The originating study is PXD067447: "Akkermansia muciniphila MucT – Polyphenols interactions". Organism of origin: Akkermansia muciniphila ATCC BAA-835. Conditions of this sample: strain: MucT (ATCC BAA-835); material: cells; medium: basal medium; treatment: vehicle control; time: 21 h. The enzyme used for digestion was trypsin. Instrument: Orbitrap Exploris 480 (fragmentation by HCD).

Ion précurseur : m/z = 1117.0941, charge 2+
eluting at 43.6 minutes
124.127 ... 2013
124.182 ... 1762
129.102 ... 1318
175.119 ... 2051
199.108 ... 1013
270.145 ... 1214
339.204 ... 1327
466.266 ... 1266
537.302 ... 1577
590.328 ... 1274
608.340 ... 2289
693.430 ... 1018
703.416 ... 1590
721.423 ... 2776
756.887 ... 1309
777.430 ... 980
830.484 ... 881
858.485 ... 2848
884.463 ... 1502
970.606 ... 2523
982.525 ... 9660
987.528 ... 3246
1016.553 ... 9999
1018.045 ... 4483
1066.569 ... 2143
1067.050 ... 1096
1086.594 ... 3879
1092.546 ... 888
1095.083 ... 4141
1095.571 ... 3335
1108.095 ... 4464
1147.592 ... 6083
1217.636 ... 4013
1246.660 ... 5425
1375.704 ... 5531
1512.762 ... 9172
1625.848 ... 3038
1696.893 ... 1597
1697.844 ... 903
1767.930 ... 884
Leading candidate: TPAPVAALHEVMPAAFNELVR
Conf.: high, 99%
Other contenders: none in contention
Modified residues: none
Molecular formula: C101H161N27O28S
Theoretical neutral mass: 2232.1725 Da
Error: +0.5 ppm
Bonds covered: 13 of 20
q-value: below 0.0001
Protein match: Pyruvate, phosphate dikinase (Amuc_1974, B2UNS1)
Species: Akkermansia muciniphila
Observed mass: 2232.174 Da
Explained peaks: y1 175.119, b2 199.108, b3 270.145, int APVA 339.204, b5 466.266, b6 537.302, b7-H2O 590.328, b7 608.340, a8 693.430, b8-H2O 703.416, b8 721.423, y13^2 756.887, y6 777.430, a9 830.484, b9 858.485, y16^2 884.463, y18^2 982.525, b10 987.528, y9 1016.553, y19^2 1018.045, y20^2 1066.569, b11 1086.594, parent-H2O^2 1108.095, y10 1147.592, b12 1217.636, y11 1246.660, y12 1375.704, y13 1512.762, y14 1625.848, y15 1696.893, y16 1767.930